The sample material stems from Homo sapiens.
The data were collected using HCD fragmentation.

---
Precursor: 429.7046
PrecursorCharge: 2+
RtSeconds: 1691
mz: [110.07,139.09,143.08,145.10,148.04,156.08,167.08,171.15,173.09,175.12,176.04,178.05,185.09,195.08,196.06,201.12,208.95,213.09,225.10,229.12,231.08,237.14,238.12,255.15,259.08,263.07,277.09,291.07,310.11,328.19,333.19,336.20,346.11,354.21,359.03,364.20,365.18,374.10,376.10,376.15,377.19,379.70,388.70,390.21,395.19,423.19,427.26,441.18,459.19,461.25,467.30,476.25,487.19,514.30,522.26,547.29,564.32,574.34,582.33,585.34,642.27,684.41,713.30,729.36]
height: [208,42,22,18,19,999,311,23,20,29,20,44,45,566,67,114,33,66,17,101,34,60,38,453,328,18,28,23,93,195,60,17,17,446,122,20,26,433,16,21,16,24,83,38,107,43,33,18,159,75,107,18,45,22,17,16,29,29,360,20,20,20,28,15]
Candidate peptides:
#1 EM[Oxidation]DIVVH, very strong
Mods: oxidation on M2; Molecular formula: C36H59N9O13S; Calculated mass: 857.3953 Da; Precursor mass error: -0.8 ppm; Matched intensity: 64%; Bond coverage: 6 of 6; Protein: Vacuolar protein sorting-associated protein 26B (VPS26B, Q4G0F5); Taxon: Homo sapiens; Measured neutral mass: 857.395 Da
Fragment matches: imm. H 110.07; y1 156.08; internal-DI-CO 201.12; b2-CH4SO 213.09; internal-DI 229.12; y2-H2O 237.14; y2 255.15; b2-H2O 259.08; internal-M[Oxidation]D 263.07; b2 277.09; internal-DIV 328.19; y6-CH4SO²⁺ 333.19; y3-H2O 336.20; y3 354.21; y6²⁺ 365.18; b3-H2O 374.10; internal-M[Oxidation]DI 376.15; internal-DIVV 427.26; y4 467.30; b4-H2O 487.19; y5-H2O 564.32; y5 582.33; y6 729.36